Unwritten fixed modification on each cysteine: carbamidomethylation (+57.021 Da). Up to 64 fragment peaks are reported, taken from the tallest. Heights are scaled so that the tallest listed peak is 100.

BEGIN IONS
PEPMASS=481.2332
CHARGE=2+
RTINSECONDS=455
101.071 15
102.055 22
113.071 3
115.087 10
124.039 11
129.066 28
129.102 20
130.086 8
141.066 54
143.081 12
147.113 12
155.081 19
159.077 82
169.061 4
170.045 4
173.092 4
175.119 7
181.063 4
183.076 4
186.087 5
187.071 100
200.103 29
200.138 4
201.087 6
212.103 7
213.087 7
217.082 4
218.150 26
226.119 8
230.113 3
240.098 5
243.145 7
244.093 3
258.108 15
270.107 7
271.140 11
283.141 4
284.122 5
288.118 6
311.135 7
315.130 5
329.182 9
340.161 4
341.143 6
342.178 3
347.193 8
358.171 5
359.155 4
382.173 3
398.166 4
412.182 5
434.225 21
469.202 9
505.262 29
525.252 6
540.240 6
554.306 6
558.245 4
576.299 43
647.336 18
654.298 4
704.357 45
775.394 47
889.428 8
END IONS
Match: GEAGAAASEAK (confidence 99%)
Modified residues: none | Formula: C38H64N12O17 | Calculated monoisotopic mass: 960.4512 Da | Precursor mass error: +0.6 ppm | Backbone bonds with an ion: 9 of 10 | Protein match: Uncharacterized protein (D9Q98_004762, A0A9D4YXR7) | Location: 294-304 | Taxon: Chlorella vulgaris | Precursor neutral mass: 960.452 Da
Assigned peaks: 187.07 (b2), 159.08 (a2), 775.39 (y9), 704.36 (y8), 576.30 (y6), 200.10 (int(AGA)), 505.26 (y5), 129.07 (int(AG)), 218.15 (y2), 102.06 (immonium E), 434.23 (y4), 129.10 (y1-H2O), 647.34 (y7), 101.07 (int(AG-CO)), 258.11 (b3), 143.08 (int(AA)), 147.11 (y1), 271.14 (int(AGAA)), 115.09 (int(AA-CO)), 329.18 (y3-H2O), 130.09 (y1-NH3), 347.19 (y3), 270.11 (int(ASE-H2O)), 288.12 (int(ASE)), 201.09 (int(EA)), 315.13 (b4), 240.10 (b3-H2O), 359.16 (int(AASE)), 173.09 (int(EA-CO)), 200.14 (y2-H2O), 217.08 (int(SE)), 183.08 (int(EA-H2O)), 169.06 (b2-H2O), 230.11 (a3)

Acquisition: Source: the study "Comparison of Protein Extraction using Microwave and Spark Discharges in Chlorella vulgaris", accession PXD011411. Sample origin: Chlorella vulgaris. Sample details: material: whole cells; treatment: spark discharge; extract: pellet; time: directly processed. Proteins were digested with trypsin. Instrument: Q Exactive, HCD.